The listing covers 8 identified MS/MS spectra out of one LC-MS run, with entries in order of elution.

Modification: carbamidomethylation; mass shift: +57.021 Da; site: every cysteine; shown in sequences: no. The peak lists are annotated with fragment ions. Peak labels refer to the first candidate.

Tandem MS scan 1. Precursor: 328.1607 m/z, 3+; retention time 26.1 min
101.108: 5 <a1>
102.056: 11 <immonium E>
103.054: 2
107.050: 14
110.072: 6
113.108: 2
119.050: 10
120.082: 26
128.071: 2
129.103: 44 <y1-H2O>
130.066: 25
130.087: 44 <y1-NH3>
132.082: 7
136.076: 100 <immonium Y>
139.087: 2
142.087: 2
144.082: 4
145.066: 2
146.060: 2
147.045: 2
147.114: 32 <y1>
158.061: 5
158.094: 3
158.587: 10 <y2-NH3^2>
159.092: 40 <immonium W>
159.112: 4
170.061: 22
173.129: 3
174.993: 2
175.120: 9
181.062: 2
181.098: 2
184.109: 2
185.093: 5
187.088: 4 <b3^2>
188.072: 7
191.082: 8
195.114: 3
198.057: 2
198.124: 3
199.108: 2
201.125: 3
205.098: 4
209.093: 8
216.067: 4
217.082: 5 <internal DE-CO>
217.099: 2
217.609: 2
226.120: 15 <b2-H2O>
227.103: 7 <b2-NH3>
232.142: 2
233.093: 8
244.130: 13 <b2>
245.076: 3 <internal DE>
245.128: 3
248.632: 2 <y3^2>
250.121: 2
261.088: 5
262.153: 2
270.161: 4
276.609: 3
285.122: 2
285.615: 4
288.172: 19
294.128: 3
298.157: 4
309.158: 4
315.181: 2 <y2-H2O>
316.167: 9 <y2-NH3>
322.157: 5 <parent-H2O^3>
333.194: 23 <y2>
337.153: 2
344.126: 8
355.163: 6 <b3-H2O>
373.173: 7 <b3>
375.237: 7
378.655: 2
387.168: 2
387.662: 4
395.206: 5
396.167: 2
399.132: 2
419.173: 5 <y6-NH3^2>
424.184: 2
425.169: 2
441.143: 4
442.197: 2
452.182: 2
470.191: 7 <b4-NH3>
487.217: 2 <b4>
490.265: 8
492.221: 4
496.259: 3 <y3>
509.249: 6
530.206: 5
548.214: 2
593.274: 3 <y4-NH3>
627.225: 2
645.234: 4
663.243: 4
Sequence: KDENYWK 0.99

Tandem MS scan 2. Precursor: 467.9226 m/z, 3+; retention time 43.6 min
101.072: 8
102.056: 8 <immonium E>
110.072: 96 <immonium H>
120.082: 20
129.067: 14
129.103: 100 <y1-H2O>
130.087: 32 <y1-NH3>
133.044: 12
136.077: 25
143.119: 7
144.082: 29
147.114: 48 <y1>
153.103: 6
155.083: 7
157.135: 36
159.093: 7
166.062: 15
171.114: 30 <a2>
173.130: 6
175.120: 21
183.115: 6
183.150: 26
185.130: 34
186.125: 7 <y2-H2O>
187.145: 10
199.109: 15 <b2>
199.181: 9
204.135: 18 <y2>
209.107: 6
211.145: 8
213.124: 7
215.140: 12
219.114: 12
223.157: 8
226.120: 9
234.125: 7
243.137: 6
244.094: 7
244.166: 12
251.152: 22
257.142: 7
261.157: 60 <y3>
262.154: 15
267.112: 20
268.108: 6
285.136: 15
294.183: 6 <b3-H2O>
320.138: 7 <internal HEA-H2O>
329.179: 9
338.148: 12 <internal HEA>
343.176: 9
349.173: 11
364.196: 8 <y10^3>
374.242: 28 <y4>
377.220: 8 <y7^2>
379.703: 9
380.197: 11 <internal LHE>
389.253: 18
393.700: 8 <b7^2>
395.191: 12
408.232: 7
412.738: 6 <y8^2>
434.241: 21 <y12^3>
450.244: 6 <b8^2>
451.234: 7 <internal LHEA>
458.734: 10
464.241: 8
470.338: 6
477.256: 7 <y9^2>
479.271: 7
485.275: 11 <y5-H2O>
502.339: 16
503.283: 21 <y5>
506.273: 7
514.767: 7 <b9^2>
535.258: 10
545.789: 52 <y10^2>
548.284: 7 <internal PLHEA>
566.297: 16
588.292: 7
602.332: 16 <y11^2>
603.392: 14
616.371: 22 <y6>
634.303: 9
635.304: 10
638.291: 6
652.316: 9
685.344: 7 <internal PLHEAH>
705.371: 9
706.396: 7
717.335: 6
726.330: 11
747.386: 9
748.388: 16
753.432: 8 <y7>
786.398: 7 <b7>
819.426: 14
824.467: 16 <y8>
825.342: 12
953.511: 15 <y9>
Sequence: TPLHEAHIELGGK 0.99

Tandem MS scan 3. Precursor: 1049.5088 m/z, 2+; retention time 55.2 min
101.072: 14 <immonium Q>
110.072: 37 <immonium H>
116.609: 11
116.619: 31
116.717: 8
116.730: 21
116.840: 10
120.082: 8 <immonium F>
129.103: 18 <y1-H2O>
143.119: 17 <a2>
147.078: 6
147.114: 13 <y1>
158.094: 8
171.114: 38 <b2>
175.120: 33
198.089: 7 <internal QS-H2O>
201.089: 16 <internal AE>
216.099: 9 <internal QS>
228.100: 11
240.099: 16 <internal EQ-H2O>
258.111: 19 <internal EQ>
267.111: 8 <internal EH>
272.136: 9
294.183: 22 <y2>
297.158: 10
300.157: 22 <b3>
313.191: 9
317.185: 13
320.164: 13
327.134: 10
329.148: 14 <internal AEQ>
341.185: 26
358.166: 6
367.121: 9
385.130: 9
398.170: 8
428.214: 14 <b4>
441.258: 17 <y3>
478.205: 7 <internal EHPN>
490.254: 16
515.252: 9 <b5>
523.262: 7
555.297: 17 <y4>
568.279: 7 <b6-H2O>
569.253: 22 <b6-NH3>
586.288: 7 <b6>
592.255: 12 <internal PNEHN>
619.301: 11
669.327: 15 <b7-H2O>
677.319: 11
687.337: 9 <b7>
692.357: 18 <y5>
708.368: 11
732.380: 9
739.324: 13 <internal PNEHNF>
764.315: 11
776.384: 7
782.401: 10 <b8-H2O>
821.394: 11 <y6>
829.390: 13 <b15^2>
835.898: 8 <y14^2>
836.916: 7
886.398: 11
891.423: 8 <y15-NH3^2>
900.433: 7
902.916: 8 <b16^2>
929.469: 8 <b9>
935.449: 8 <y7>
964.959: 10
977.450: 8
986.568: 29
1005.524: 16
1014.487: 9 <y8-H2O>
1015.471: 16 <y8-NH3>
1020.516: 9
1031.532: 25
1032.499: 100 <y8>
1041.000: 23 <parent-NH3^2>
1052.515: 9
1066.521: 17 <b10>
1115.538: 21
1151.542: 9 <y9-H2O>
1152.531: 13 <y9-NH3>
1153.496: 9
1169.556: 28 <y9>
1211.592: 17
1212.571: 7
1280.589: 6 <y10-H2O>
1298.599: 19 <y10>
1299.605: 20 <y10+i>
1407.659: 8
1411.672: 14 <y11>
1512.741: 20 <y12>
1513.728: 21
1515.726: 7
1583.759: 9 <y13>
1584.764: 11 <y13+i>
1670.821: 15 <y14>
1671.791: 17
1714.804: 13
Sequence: VAEQSATIEHPNEHNFFK 0.99

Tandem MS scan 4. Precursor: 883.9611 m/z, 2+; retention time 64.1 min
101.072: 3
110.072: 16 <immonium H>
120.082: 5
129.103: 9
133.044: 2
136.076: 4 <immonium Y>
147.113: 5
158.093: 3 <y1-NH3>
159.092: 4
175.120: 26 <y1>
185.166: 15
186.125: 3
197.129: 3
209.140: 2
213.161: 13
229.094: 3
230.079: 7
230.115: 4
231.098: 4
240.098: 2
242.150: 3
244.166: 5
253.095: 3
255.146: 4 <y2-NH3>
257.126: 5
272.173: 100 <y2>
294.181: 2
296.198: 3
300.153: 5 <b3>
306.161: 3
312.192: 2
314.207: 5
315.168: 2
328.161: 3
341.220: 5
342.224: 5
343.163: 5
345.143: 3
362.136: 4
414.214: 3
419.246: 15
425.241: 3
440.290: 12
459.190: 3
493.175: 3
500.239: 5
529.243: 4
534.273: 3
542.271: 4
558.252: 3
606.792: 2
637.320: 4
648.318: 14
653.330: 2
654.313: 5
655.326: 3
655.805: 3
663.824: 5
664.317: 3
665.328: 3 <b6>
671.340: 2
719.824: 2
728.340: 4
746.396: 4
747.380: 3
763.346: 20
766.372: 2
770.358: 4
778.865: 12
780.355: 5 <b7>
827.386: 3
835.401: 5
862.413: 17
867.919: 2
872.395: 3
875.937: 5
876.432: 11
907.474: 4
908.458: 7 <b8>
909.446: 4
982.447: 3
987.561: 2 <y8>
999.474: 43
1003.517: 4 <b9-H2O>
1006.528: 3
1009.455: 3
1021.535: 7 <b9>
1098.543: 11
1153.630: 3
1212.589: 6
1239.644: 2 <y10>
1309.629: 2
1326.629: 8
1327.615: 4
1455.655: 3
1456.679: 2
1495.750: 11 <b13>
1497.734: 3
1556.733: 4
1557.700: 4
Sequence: ADLVEHDKLPVYDPR 0.99
Likely also present: VLTENNVHVDNDLMR, 2+, precursor 884.94. Ions: b2 (213.16) | y2 (306.16) | b3 (314.21) | y3 (419.25) | y4 (534.27) | y5 (648.32) | b6 (671.34) | y6 (763.35) | y7 (862.41) | y8 (999.47) | y9 (1098.54) | y10 (1212.59) | y11 (1326.63)

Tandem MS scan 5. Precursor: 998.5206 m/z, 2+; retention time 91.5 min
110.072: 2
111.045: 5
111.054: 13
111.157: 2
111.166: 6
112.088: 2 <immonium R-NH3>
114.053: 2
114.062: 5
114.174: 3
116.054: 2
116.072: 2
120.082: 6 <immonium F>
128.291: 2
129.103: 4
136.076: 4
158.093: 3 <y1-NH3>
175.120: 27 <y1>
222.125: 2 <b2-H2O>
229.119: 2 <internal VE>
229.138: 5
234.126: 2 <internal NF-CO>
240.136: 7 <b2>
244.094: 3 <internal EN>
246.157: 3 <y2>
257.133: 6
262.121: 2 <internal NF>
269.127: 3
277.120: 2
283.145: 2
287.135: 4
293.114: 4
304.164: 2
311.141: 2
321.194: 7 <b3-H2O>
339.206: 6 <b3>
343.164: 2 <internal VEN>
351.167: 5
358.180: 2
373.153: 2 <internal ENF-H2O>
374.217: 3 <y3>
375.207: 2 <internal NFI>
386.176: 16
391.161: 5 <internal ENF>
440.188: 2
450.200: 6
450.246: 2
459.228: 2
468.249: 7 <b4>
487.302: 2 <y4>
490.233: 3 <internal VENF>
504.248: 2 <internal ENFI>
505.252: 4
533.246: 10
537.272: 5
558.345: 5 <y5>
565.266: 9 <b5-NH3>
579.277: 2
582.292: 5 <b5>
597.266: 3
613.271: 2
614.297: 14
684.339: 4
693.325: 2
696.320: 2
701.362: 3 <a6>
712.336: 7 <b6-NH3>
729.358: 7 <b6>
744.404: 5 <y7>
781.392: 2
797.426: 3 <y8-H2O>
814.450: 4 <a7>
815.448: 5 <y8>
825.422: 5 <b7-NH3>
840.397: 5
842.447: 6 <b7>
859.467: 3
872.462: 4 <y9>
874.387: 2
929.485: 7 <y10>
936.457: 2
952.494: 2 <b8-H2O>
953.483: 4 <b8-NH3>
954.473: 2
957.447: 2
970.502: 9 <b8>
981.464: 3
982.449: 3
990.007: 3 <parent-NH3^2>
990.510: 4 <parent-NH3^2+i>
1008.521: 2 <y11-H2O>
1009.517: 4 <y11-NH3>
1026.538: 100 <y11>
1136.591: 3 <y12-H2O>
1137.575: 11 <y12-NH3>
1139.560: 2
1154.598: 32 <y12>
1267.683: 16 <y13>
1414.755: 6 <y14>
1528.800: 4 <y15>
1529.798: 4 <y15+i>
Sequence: (-17.03)-QKVENFIQPGGAGEALQAR 0.99

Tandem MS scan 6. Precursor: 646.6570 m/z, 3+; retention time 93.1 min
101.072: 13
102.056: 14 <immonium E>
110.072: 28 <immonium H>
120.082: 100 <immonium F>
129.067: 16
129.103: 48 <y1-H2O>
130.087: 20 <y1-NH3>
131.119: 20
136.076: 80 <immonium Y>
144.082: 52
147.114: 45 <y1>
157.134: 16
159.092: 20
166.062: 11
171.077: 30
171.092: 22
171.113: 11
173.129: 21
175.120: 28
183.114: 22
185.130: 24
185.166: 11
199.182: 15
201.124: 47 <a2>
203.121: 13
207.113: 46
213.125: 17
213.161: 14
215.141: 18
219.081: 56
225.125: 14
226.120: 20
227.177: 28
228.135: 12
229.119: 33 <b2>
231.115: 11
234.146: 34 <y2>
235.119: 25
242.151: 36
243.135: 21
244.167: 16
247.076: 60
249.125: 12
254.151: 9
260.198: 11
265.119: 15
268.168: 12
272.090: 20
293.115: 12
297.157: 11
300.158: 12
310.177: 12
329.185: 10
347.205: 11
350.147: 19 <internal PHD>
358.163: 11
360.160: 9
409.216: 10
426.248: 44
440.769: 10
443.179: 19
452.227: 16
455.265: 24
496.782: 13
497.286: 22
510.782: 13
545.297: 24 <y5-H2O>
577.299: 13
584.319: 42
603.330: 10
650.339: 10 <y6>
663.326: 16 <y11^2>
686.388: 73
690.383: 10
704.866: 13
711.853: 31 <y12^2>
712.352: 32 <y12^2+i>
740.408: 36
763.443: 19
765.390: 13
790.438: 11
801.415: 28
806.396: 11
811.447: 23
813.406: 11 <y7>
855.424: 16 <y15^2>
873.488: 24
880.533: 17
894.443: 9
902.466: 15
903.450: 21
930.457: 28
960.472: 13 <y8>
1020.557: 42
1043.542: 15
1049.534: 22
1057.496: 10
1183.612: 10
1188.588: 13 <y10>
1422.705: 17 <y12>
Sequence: IDSSIPHDIFYSETVSK 0.99

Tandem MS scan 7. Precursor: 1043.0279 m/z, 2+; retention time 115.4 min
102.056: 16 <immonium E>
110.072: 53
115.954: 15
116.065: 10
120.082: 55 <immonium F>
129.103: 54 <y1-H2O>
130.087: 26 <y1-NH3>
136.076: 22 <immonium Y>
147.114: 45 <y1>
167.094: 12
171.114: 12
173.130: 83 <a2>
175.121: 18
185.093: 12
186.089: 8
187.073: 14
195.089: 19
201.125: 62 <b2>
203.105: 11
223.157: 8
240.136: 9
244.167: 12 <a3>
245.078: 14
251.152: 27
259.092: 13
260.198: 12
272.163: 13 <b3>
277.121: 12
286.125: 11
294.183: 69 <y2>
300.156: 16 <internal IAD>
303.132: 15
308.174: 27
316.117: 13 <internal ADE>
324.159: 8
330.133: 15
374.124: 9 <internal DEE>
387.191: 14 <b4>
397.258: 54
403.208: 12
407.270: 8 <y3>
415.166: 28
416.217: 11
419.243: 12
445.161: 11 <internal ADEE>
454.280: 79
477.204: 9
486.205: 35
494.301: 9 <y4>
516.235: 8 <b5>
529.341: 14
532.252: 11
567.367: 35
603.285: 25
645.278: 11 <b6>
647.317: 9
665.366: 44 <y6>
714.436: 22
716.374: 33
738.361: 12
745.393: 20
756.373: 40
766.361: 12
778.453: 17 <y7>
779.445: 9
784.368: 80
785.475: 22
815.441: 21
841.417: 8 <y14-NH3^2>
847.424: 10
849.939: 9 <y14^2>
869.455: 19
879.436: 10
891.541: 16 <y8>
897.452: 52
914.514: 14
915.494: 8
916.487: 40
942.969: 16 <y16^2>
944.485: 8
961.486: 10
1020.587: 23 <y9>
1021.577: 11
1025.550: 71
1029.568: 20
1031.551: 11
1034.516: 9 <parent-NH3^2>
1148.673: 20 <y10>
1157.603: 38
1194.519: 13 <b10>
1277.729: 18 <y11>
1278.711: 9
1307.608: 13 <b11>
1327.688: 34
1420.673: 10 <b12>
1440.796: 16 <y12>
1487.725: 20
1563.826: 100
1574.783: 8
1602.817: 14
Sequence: SIADEEYEKELIGNSIFK 0.99

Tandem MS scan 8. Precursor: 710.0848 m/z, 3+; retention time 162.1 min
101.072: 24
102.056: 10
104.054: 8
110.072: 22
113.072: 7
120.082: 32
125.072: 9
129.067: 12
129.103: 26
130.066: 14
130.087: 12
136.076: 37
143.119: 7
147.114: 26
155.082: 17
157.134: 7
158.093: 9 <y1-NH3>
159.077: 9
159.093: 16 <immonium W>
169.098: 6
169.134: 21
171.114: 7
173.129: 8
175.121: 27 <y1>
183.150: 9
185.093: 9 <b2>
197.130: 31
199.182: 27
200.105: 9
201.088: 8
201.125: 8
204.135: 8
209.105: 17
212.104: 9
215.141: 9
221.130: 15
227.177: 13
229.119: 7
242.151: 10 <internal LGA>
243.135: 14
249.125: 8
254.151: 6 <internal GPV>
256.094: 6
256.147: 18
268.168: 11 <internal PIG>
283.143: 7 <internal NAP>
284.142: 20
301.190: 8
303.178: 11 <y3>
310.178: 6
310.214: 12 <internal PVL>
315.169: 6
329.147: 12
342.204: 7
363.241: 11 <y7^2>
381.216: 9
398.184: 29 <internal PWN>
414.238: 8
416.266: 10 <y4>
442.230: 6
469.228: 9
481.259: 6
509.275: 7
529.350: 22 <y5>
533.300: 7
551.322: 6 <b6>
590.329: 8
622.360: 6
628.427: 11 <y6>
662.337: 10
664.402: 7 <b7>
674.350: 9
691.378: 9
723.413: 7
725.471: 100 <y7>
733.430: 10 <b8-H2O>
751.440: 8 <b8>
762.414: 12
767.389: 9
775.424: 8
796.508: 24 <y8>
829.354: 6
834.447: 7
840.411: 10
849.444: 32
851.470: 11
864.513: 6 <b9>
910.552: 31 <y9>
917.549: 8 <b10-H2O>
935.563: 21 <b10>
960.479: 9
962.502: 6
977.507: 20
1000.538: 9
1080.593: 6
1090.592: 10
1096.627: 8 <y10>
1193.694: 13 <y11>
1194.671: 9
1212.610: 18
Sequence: SPIGPVLSIAPWNAPVILGAR 0.99
Likely also present: AGAELQSATSAAVSR, 2+, precursor 709.87. Ions: b2 (129.07) | b3 (200.11) | b4 (329.15) | b5 (442.23) | y6 (590.33) | y7 (691.38) | y8 (762.41) | y9 (849.44) | y10 (977.51) | y11 (1090.59)

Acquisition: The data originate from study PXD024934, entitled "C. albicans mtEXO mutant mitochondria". The specimen is from Candida albicans. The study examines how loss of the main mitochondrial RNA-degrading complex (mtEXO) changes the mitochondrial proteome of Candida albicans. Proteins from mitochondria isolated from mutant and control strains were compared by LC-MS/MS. Experimental condition: material: isolated mitochondria; extract: FASP trypsin digest. Cleavage enzyme: trypsin. Mass spectrometer LTQ Orbitrap Elite, fragmentation HCD.